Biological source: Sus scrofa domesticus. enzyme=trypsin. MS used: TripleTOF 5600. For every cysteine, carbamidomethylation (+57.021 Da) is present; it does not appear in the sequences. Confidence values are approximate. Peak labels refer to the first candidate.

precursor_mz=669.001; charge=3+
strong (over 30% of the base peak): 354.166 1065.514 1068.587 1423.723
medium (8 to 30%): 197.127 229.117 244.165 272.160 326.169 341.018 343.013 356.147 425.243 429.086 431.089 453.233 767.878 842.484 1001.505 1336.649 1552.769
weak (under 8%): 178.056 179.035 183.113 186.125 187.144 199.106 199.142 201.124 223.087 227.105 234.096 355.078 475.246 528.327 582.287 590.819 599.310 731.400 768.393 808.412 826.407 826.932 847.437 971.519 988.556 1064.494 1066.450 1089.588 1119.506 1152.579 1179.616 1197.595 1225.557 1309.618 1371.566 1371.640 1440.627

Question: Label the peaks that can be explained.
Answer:
* 1423.723 = y12
* 1068.587 = y9
* 354.166 = b3
* 453.233 = b4
* 1552.769 = y13
* 356.147 = int EPE
* 767.878 = y13-H2O²⁺
* 229.117 = int EV
* 842.484 = y7
* 197.127 = a2
* 326.169 = a3
* 582.287 = b5
* 971.519 = y8
* 1179.616 = y10-H2O
* 528.327 = y4
* 599.310 = y10²⁺
* 201.124 = int EV-CO
* 826.407 = y14²⁺
* 1309.618 = y11-NH3

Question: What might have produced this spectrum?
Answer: (pyro)-QLEVEPEEPEGEKQKPR
Confidence in the match: confident
Also possible: nothing close